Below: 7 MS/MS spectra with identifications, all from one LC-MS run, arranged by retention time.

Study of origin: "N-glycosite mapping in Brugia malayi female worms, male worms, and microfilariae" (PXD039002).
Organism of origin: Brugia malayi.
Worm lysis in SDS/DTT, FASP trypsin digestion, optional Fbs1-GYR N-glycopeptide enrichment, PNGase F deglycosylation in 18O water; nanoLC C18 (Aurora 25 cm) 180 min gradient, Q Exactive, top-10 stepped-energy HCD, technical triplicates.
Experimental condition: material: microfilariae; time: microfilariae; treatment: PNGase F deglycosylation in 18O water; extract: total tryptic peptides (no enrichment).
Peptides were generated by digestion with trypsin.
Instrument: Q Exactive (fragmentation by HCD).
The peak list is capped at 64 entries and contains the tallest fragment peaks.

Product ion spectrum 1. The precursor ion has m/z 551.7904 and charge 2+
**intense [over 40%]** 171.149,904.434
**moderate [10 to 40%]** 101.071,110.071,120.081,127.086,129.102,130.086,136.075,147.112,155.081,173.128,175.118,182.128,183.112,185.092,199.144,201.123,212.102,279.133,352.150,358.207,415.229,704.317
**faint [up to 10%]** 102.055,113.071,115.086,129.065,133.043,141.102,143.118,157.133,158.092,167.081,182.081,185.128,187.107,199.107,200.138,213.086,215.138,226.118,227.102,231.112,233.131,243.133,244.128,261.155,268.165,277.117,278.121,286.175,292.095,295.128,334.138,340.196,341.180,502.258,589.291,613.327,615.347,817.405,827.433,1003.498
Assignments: [(147.112, "y1"), (261.155, "y2"), (358.207, "y3"), (415.229, "y4"), (502.258, "y5"), (589.291, "y6"), (704.317, "y7"), (817.405, "y8"), (904.434, "y9"), (1003.498, "y10"), (199.144, "b2"), (286.175, "b3"), (129.102, "y1-H2O"), (130.086, "y1-NH3"), (244.128, "y2-NH3"), (340.196, "y3-H2O"), (341.180, "y3-NH3"), (268.165, "b3-H2O"), (171.149, "a2"), (127.086, "internal-GP-CO"), (155.081, "internal-GP"), (173.128, "internal-SL-CO"), (183.112, "internal-SL-H2O"), (187.107, "internal-VS"), (201.123, "internal-SL"), (212.102, "internal-PN")]
Best candidate: VVSLDSSGPNK [high, 99%]

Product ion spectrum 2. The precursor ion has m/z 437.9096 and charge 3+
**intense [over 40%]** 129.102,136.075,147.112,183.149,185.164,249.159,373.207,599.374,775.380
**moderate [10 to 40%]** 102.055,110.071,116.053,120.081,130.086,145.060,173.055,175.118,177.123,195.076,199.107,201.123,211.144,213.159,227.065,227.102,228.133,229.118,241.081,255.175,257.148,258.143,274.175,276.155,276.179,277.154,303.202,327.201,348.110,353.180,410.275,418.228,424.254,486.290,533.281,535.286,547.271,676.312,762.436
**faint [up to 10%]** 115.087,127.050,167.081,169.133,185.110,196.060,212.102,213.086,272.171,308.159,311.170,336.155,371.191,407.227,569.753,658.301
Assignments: [(147.112, "y1"), (303.202, "y3"), (418.228, "y4"), (547.271, "y5"), (676.312, "y6"), (775.380, "y7"), (213.159, "b2"), (327.201, "b3"), (424.254, "b4"), (129.102, "y1-H2O"), (130.086, "y1-NH3"), (658.301, "y6-H2O"), (407.227, "b4-NH3"), (185.164, "a2"), (102.055, "E immonium")]
Best candidate: VLNPIVEEDGVK [high, 99%]

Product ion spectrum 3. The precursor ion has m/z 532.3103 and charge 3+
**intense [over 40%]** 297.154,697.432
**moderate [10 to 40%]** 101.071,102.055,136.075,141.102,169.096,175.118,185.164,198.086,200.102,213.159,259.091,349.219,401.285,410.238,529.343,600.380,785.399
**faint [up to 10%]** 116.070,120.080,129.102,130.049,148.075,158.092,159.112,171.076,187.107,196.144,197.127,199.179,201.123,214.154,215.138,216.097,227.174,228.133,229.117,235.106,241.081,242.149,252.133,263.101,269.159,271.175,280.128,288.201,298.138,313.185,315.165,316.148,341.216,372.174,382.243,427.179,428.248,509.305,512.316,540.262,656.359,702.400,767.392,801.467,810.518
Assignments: [(175.118, "y1"), (288.201, "y2"), (401.285, "y3"), (529.343, "y4"), (600.380, "y5"), (697.432, "y6"), (349.219, "y6²⁺"), (810.518, "y7"), (213.159, "b2"), (341.216, "b3"), (428.248, "b4"), (656.359, "b6"), (785.399, "b7"), (158.092, "y1-NH3"), (271.175, "y2-NH3"), (512.316, "y4-NH3"), (410.238, "b4-H2O"), (509.305, "b5-H2O"), (767.392, "b7-H2O"), (185.164, "a2"), (141.102, "internal-PA-CO"), (159.112, "internal-SV-CO"), (169.096, "internal-PA"), (187.107, "internal-SV"), (198.086, "internal-QS-H2O"), (199.179, "internal-II-CO"), (200.102, "internal-AQ"), (201.123, "internal-VE-CO"), (214.154, "internal-QI-CO"), (216.097, "internal-QS"), (227.174, "internal-II"), (228.133, "internal-VQ"), (229.117, "internal-VE"), (241.081, "internal-EE-H2O"), (242.149, "internal-QI"), (259.091, "internal-EE"), (297.154, "internal-PAQ"), (298.138, "internal-SVE-H2O"), (313.185, "internal-AQI"), (315.165, "internal-VQS"), (316.148, "internal-SVE"), (372.174, "internal-EEL"), (101.071, "Q immonium"), (102.055, "E immonium")]
Best candidate: IVQSVEELPAQIIR [high, 99%]

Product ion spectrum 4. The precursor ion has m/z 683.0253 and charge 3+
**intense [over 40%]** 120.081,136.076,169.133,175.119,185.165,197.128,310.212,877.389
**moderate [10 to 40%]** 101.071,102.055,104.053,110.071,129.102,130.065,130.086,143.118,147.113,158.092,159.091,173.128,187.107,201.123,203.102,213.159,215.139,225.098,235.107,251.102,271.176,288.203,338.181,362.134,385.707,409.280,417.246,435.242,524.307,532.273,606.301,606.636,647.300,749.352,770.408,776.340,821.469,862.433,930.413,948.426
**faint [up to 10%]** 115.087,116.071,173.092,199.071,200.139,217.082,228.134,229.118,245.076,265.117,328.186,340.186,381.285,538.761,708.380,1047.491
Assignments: [(175.119, "y1"), (288.203, "y2"), (417.246, "y3"), (532.273, "y4"), (647.300, "y5"), (776.340, "y6"), (877.389, "y7"), (948.426, "y8"), (1047.491, "y9"), (213.159, "b2"), (310.212, "b3"), (409.280, "b4"), (158.092, "y1-NH3"), (271.176, "y2-NH3"), (930.413, "y8-H2O"), (185.165, "a2"), (381.285, "a4"), (169.133, "internal-VP-CO"), (173.092, "internal-AT"), (173.128, "internal-TV-CO"), (197.128, "internal-VP"), (201.123, "internal-TV"), (217.082, "internal-ED-CO"), (245.076, "internal-ED"), (265.117, "internal-YT"), (328.186, "internal-LVD"), (524.307, "internal-PVLVD"), (102.055, "E immonium"), (136.076, "Y immonium")]
Best candidate: LVPVLVDYTVATEDDELR [high, 99%]

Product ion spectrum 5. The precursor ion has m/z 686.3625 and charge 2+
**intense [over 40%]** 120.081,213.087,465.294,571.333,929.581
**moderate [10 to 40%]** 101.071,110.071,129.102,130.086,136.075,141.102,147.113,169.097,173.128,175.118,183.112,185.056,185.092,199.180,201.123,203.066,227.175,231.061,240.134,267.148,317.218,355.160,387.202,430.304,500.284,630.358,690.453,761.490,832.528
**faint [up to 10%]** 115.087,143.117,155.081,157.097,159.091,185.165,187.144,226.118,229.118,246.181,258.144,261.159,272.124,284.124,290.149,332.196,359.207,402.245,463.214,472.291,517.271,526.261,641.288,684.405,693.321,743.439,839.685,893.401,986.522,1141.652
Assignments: [(147.113, "y1"), (246.181, "y2"), (317.218, "y3"), (430.304, "y4"), (690.453, "y6"), (761.490, "y7"), (832.528, "y8"), (929.581, "y9"), (465.294, "y9²⁺"), (1141.652, "y11"), (571.333, "y11²⁺"), (231.061, "b2"), (129.102, "y1-H2O"), (130.086, "y1-NH3"), (203.066, "a2"), (240.134, "internal-PAA"), (284.124, "internal-DPA"), (290.149, "internal-AAF"), (332.196, "internal-AFL"), (355.160, "internal-DPAA"), (387.202, "internal-PAAF"), (500.284, "internal-PAAFL"), (120.081, "F immonium")]
Best candidate: DDPDPAAFLLAVK [high, 99%]
Apparently also in the isolation window: GVDLDQLLDLNR, charge 2, m/z 685.87; its peaks: b2 157.097, y1 175.118, b3 272.124, y3 402.245, y4 517.271, y5 630.358, y6 743.439, y8 986.522

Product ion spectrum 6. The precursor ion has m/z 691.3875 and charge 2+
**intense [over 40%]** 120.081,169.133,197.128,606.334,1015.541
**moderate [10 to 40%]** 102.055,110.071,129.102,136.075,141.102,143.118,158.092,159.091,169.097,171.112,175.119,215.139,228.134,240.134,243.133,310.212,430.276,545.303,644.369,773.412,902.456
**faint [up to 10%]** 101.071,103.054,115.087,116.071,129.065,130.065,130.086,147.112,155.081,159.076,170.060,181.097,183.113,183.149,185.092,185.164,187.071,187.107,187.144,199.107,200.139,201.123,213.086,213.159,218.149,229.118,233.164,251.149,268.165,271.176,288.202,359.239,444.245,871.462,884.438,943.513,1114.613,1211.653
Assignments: [(175.119, "y1"), (288.202, "y2"), (359.239, "y3"), (430.276, "y4"), (545.303, "y5"), (644.369, "y6"), (773.412, "y7"), (902.456, "y8"), (1015.541, "y9"), (1114.613, "y10"), (1211.653, "y11"), (606.334, "y11²⁺"), (171.112, "b2"), (268.165, "b3"), (158.092, "y1-NH3"), (271.176, "y2-NH3"), (884.438, "y8-H2O"), (143.118, "a2"), (310.212, "internal-IPV"), (102.055, "E immonium")]
Best candidate: GIPVLEEVDAALR [high, 99%]

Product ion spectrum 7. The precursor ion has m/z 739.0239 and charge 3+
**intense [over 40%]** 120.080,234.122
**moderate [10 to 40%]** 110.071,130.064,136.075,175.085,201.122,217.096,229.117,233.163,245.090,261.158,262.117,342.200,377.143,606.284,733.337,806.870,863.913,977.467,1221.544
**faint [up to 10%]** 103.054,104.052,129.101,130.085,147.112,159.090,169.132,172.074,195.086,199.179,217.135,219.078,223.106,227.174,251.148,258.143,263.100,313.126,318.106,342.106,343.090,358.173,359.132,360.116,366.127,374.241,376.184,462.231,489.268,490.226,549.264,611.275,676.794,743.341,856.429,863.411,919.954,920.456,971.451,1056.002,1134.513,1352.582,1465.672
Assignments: [(147.112, "y1"), (462.231, "y3"), (549.264, "y4"), (606.284, "y5"), (743.341, "y6"), (856.429, "y7"), (971.451, "y8"), (1134.513, "y9"), (1221.544, "y10"), (611.275, "y10²⁺"), (1352.582, "y11"), (676.794, "y11²⁺"), (1465.672, "y12"), (733.337, "y12²⁺"), (806.870, "y13²⁺"), (863.411, "y14²⁺"), (919.954, "y15²⁺"), (977.467, "y16²⁺"), (262.117, "b2"), (377.143, "b3"), (490.226, "b4"), (129.101, "y1-H2O"), (130.085, "y1-NH3"), (258.143, "y2-H2O"), (223.106, "y3-NH3²⁺"), (245.090, "b2-NH3"), (359.132, "b3-H2O"), (360.116, "b3-NH3"), (234.122, "a2"), (195.086, "internal-HG"), (199.179, "internal-LL-CO"), (201.122, "internal-DL-CO"), (219.078, "internal-MS"), (227.174, "internal-LL"), (229.117, "internal-DL"), (233.163, "internal-LF-CO"), (251.148, "internal-LH"), (261.158, "internal-LF"), (263.100, "internal-FD"), (342.200, "internal-DLL"), (366.127, "internal-SYD"), (374.241, "internal-LLF"), (376.184, "internal-FDL"), (489.268, "internal-FDLL"), (104.052, "M immonium"), (110.071, "H immonium"), (120.080, "F immonium"), (136.075, "Y immonium"), (159.090, "W immonium"), (863.913, "y14²⁺ M+1"), (920.456, "y15²⁺ M+1")]
Best candidate: NFDLLFLMSYDLHGSWEK [high, 99%]